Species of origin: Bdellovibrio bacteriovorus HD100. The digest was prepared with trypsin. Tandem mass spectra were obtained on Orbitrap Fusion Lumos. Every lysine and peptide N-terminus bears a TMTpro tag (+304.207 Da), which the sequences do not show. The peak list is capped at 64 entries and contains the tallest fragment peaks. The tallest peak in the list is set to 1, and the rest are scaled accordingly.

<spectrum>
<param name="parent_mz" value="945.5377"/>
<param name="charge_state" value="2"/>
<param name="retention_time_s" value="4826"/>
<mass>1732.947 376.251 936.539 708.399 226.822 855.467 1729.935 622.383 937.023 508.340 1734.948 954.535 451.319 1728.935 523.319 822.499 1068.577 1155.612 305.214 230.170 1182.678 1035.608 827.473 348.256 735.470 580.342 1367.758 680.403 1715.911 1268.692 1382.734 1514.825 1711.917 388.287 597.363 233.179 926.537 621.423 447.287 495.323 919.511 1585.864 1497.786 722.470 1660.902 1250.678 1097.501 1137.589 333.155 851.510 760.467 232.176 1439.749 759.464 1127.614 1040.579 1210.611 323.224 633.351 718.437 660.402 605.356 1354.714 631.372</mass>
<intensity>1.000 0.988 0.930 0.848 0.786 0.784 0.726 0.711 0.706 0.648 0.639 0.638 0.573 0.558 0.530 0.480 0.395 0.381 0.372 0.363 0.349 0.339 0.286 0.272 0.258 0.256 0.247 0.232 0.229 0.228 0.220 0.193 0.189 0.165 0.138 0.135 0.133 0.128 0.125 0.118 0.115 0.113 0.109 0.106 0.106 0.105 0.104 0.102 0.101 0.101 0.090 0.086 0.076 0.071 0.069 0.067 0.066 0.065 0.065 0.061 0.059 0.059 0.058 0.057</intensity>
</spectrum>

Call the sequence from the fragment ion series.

The precursor at m/z 945.5377 with charge 2+ has a neutral mass of 1889.061 Da.

y series from the C-terminal end, starting value H2O + H+ (19.018):
y1 451.319: +432.301 = K(+304.21)
y2 508.340: +57.021 = G
y3 622.383: +114.043 = N
y4 735.470: +113.087 = L/I
y5 822.499: +87.029 = S
y6 936.539: +114.040 = N
y7 1035.608: +99.069 = V
y8 1182.678: +147.070 = F
y10 1367.758: +185.080 = a gap (could be A + N, or G + Q, in either order)
y11 1514.825: +147.067 = F
What remains between the final y ion and the whole peptide (MH+)? 375.24 = A with the terminal +304.21

From a start of one proton (1.007), the b ions read from the N-terminal end:
b1 376.251: +375.244 = A with the terminal +304.21
b2 523.319: +147.068 = F
b3 580.342: +57.023 = G
b4 708.399: +128.057 = Q
b5 855.467: +147.068 = F
b6 954.535: +99.068 = V
b7 1068.577: +114.042 = N
b8 1155.612: +87.035 = S
b9 1268.692: +113.080 = L/I
b10 1382.734: +114.042 = N
b11 1439.749: +57.015 = G
Taking water and the last b ion from MH+ leaves 432.31 = K(+304.21)

The matched sequence, AFGQFVNSLNGK, has a theoretical mass of 1889.066 Da. Telling L from I takes more than these masses.

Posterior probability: 0.99
Assigned peaks: b1 = 376.251, y6 = 936.539, b4 = 708.399, b5 = 855.467, y3 = 622.383, precursor-NH3^2 = 937.023, y2 = 508.340, b6 = 954.535, y1 = 451.319, b2 = 523.319, y5 = 822.499, b7 = 1068.577, b8 = 1155.612, whole tag = 305.214, y8 = 1182.678, y7 = 1035.608, a5 = 827.473, a1 = 348.256, y4 = 735.470, b3 = 580.342, y10 = 1367.758, a4 = 680.403, b9 = 1268.692, b10 = 1382.734, y11 = 1514.825, a6 = 926.537, a2 = 495.323, y6-NH3 = 919.511, y11-NH3 = 1497.786, b9-H2O = 1250.678, b8-H2O = 1137.589, internal-FGQ = 333.155, b11 = 1439.749, a8 = 1127.614, a7 = 1040.579, y4-NH3 = 718.437, y3-NH3 = 605.356